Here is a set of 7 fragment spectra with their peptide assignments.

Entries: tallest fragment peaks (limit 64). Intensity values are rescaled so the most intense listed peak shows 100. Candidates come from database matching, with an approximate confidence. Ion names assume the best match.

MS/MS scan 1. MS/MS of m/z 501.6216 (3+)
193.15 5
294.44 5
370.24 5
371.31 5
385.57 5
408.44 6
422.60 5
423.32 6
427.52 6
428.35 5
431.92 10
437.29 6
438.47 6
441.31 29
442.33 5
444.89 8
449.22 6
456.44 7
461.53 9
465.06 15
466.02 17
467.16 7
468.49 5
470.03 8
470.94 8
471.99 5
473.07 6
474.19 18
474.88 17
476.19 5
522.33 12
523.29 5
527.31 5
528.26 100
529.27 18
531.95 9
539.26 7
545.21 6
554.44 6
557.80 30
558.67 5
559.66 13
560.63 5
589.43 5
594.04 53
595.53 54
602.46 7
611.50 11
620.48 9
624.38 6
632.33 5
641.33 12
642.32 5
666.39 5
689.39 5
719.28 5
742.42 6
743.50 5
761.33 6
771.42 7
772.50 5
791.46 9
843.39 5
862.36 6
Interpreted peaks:
431.92  b7²⁺
441.31  y3
442.33  y3+i
528.26  y4
529.27  y4+i
531.95  b9²⁺
620.48  y10-H2O²⁺
632.33  b5
641.33  y5
642.32  y5+i
742.42  y6
761.33  b6
862.36  b7
Peptide call: LK(+4.03)QEEETLSFIR(+6.02) 99%
PTMs: a SILAC label on K2 and a heavy SILAC label on R12
Calculated monoisotopic mass: 1501.8385 Da
Matched intensity: 32%

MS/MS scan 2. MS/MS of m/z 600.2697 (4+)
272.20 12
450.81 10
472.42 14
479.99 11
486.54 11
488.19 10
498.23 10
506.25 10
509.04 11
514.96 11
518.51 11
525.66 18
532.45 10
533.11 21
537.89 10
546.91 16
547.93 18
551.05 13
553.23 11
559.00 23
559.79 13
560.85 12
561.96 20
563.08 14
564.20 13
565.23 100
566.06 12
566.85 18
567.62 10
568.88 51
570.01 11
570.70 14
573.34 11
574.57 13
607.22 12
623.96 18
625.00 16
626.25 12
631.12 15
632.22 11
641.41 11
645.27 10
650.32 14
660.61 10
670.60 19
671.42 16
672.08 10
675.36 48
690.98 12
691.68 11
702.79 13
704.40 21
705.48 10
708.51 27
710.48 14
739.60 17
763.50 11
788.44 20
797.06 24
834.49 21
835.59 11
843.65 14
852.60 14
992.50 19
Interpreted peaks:
272.20  y2
488.19  y4
568.88  y14-H2O³⁺
675.36  y11²⁺
690.98  b12²⁺
797.06  y13²⁺
Peptide call: M(+15.99)QNDTAENETTEK(+8.01)EEK(+8.01)SESR(+10.01) 99%
PTMs: oxidation on M1, a heavy SILAC label on K13, a heavy SILAC label on K16 and a heavy SILAC label on R20
Calculated monoisotopic mass: 2397.0448 Da
Matched intensity: 15%

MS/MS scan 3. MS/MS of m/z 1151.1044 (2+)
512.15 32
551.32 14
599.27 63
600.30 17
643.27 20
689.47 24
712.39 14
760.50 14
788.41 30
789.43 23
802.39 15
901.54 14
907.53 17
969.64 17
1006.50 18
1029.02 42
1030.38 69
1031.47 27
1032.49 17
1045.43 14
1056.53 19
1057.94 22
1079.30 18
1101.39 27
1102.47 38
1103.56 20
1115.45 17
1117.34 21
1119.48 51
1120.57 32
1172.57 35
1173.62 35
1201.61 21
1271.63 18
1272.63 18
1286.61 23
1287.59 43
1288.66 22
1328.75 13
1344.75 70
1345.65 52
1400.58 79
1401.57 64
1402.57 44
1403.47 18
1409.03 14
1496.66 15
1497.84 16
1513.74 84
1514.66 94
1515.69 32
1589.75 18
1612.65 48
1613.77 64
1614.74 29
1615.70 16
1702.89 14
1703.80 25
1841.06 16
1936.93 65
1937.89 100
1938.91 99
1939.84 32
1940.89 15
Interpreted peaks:
512.15  y4
599.27  y5
600.30  y5+i
689.47  b7
712.39  y6
788.41  b8
901.54  b9
1030.38  y9
1031.47  y9+i
1101.39  y10
1172.57  y11
1271.63  b13
1272.63  b13+i
1286.61  y12
1328.75  b14
1400.58  y13
1401.57  y13+i
1496.66  y14-NH3
1497.84  y14-NH3+i
1513.74  y14
1514.66  y14+i
1589.75  b16
1612.65  y15
1702.89  b17
1936.93  y18
Peptide call: VAGHPNIVINNAAGNFISPTER(+10.01) 99%
PTMs: a heavy SILAC label on R22
Calculated monoisotopic mass: 2300.1901 Da
Matched intensity: 43%

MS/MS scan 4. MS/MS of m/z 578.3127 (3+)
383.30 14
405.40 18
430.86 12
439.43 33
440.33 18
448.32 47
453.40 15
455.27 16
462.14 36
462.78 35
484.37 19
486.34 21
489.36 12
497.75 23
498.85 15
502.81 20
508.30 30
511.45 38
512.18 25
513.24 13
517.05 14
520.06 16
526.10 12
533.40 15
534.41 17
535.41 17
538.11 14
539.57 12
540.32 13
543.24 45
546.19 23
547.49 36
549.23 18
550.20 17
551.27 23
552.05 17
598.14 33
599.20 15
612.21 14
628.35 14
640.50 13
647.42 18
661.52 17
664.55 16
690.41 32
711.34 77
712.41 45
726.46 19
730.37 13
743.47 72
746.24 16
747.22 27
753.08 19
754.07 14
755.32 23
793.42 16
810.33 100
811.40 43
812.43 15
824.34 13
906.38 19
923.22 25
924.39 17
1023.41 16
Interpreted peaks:
462.14  y8²⁺ or b8²⁺
511.45  b9²⁺
598.14  y5
599.20  y5+i
711.34  y6
712.41  y6+i
755.32  y13²⁺
810.33  y7
811.40  y7+i
923.22  b8
924.39  b8+i
Peptide call: SK(+8.01)HGDNYLVLNLSEK(+8.01) 98%
PTMs: a heavy SILAC label on K2 and a heavy SILAC label on K15
Calculated monoisotopic mass: 1731.9126 Da
Matched intensity: 30%

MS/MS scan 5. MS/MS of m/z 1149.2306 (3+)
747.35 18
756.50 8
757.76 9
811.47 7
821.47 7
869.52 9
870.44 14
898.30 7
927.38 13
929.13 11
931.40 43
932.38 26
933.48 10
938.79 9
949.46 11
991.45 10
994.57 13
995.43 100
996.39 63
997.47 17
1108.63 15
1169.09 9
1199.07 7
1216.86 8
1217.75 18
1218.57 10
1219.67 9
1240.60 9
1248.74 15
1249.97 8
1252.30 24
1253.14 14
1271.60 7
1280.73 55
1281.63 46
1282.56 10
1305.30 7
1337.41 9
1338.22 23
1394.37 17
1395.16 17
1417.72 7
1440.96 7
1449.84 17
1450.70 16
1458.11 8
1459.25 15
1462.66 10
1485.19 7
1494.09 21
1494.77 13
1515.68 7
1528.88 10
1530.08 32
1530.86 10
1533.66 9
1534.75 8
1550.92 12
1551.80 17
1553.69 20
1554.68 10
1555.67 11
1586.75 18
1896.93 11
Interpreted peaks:
756.50  b7-NH3
811.47  y7
869.52  b8-NH3
898.30  y8
995.43  y9
996.39  y9+i
1108.63  y10
1252.30  y26²⁺
1271.60  y27-H2O²⁺
1280.73  y27²⁺
1337.41  y28²⁺
1394.37  y29²⁺
1458.11  y30²⁺
1494.09  y31²⁺
1533.66  b16-NH3
1534.75  b16-NH3+i
1550.92  b16
1553.69  y15
1554.68  y15+i
Peptide call: QFIAAQNLGPASGHGTPASSPSSSSLPSPM(+15.99)SPTPR(+10.01) 90%
PTMs: oxidation on M30 and a heavy SILAC label on R35
Calculated monoisotopic mass: 3444.6608 Da
Matched intensity: 40%

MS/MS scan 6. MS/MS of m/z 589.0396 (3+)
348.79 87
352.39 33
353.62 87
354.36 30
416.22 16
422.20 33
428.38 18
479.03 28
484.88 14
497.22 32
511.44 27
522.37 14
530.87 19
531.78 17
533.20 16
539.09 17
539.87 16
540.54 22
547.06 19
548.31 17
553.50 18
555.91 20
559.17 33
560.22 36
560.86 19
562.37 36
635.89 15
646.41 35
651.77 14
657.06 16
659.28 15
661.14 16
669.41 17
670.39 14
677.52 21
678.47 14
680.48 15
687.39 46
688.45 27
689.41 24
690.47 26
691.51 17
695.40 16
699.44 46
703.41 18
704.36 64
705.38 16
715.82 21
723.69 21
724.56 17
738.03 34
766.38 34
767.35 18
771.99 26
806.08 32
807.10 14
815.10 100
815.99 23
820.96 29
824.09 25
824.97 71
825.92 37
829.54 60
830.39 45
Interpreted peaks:
555.91  y10²⁺
680.48  y12²⁺
687.39  y6
738.03  b14²⁺
766.38  y14²⁺
806.08  b15²⁺
815.10  y15²⁺
Peptide call: K(+8.01)PTAIK(+8.01)TEGK(+8.01)PAEVK(+8.01)K(+8.01) 99%
PTMs: a heavy SILAC label on K1, a heavy SILAC label on K6, a heavy SILAC label on K10, a heavy SILAC label on K15 and a heavy SILAC label on K16
Calculated monoisotopic mass: 1764.0906 Da
Matched intensity: 15%

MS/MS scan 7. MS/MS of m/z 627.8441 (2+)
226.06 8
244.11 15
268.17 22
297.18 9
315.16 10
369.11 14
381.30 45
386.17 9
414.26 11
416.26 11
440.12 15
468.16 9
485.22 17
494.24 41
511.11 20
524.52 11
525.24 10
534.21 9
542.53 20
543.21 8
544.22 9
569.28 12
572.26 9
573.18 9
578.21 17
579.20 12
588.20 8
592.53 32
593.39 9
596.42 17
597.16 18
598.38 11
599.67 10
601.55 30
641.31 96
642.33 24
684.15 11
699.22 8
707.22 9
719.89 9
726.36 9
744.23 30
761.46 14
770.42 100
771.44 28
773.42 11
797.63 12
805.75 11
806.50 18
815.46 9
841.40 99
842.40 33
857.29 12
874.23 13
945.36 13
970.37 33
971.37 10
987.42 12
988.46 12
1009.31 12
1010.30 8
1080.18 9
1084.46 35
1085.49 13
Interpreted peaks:
268.17  y2 or b3-NH3
381.30  y3
386.17  a4
414.26  b4
468.16  b5-NH3
485.22  b5
494.24  y4
578.21  y10²⁺
597.16  b6-NH3
641.31  y5
642.33  y5+i
744.23  b7-NH3
770.42  y6
771.44  y6+i
841.40  y7
842.40  y7+i
970.37  y8
971.37  y8+i
987.42  b9
1084.46  y9
1085.49  y9+i
Peptide call: VANEAEFILSR(+6.02) 99%
PTMs: a heavy SILAC label on R11
Calculated monoisotopic mass: 1253.6711 Da
Matched intensity: 57%

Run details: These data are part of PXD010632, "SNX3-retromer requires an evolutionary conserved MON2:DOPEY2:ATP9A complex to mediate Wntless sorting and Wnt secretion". The origin of the sample is Homo sapiens. The study identifies interaction partners of the retromer-associated sorting nexin SNX3 in human cells to understand how SNX3-retromer sorts the Wnt chaperone Wntless. GFP, GFP-SNX3 and GFP-SNX12 expressing RPE-1 cells were SILAC-labelled, immunoisolated with GFP traps, pooled and analysed together in one multiplexed LC-MS/MS dataset. Conditions of this sample: strain: RPE-1; material: cell lysate; extract: GFP nanotrap immunoprecipitation; silac channels: GFP (light), GFP-SNX3 (medium), GFP-SNX12 (heavy). Peptides were produced with trypsin as the protease. The fragmentation method was CID, and the measurements were made on LTQ Orbitrap Velos. MS2 resolution: low (0.5 m/z tolerance).